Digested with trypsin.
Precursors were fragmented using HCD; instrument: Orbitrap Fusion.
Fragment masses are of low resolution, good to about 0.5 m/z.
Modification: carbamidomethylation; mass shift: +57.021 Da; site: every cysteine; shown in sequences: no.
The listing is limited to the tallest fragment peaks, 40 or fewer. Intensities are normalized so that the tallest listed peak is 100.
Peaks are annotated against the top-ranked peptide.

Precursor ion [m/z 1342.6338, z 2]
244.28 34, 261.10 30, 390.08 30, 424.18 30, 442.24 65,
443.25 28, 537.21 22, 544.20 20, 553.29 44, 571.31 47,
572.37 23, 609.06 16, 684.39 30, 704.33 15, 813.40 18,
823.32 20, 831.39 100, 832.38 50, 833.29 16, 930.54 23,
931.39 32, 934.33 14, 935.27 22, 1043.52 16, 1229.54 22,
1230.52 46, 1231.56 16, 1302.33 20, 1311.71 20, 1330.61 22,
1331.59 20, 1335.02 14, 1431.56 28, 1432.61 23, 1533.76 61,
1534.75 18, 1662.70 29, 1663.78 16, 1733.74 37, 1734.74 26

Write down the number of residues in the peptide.
Its length is 24 residues.

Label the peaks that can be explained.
[(244.28, "y2 +PK"), (442.24, "y4 +PT"), (571.31, "y5 +E"), (684.39, "y6 +I"), (831.39, "y7 +F"), (930.54, "y8 +V"), (1043.52, "y9 +I"), (1229.54, "y11 +GE"), (1330.61, "y12 +T"), (1431.56, "y13 +T"), (931.39, "y17(2+)"), (261.10, "b2 +M(ox)L"), (390.08, "b3 +E"), (537.21, "b4 +M(ox)"), (823.32, "b7 +ANT"), (553.29, "y5-18"), (813.40, "y7-18"), (704.33, "b6-18"), (934.33, "b8-18"), (935.27, "b8-17"), (572.37, "y5 13C"), (832.38, "y7 13C"), (1331.59, "y12 13C"), (1432.61, "y13 13C")]

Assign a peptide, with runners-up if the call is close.
1. M(ox)LEM(ox)ANTEAETTTGEIVFIEPTPK - 99%

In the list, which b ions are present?
b2, b3, b4 and b7.

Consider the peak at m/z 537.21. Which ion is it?
Assignment for m/z 537.21: b4, i.e. the first 4 residues (MLEM), charge 1+.